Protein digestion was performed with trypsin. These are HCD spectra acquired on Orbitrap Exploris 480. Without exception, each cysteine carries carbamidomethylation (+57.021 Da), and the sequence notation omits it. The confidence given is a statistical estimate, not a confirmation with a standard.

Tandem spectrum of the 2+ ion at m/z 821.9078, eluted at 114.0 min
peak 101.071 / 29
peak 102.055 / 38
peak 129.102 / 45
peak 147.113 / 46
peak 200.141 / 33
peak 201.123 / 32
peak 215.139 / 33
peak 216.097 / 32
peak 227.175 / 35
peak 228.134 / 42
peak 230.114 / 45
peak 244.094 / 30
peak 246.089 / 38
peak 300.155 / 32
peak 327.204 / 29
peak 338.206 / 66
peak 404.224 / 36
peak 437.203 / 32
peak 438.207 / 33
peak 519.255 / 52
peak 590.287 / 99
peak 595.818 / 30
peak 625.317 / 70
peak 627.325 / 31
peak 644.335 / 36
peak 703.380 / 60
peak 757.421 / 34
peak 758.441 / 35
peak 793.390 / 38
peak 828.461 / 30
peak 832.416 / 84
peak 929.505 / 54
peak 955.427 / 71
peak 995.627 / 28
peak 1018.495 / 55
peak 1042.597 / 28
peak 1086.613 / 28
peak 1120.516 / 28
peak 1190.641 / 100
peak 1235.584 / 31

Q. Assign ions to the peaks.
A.
101.071 → immonium Q
102.055 → immonium E
300.155 → internal LAD
338.206 → b3
404.224 → y3
519.255 → y4
590.287 → y5
625.317 → b6
703.380 → y6
793.390 → b7-H2O
832.416 → y7
1018.495 → y8

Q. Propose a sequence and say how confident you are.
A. [Gln->pyro-Glu]-QLLADTWEIADQTR
Estimated confidence: 99%

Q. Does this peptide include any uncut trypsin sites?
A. The peptide contains none.

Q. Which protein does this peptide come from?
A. Photosystem I assembly protein Ycf3 (BILFYP9_01518, A0A6N2TI45, Bacteroides intestinalis), residues 74 to 87 (shared; other genes: 5).

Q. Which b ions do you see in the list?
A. b3 and b6.

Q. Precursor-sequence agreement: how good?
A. The deviation from the calculated m/z of 821.9072 is +0.7 ppm.